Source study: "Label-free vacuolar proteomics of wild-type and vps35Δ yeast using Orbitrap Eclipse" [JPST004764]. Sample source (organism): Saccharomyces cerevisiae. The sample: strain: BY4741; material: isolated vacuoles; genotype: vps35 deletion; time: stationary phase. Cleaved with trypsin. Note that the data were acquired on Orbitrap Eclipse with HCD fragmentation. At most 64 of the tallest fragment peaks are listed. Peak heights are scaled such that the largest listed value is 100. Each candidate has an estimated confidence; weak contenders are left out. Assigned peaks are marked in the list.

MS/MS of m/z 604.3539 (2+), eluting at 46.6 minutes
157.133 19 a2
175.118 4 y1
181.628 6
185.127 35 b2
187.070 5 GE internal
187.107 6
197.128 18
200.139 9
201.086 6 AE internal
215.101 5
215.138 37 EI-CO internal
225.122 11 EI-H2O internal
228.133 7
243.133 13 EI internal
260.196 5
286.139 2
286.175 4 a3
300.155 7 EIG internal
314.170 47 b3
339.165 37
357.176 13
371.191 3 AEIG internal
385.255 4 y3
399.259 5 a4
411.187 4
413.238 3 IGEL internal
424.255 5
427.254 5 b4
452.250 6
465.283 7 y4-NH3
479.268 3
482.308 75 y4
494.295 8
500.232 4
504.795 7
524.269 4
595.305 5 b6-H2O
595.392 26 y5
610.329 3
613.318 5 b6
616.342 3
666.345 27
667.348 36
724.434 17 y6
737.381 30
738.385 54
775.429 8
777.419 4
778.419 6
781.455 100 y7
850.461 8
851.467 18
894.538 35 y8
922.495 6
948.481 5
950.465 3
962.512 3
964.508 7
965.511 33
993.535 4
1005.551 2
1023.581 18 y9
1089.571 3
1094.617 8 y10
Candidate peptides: {"LAEIGELPPLR": "99%"}
Mods: none
Molecular formula: C55H94N14O16
Share of listed intensity explained: 55%
Bond coverage: 9 of 10
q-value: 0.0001
Protein match: Intermembrane lipid transfer protein VPS13 (VPS13, Q07878)
Position in protein: 2501-2511
Organism: Saccharomyces cerevisiae
Measured neutral mass: 1206.693 Da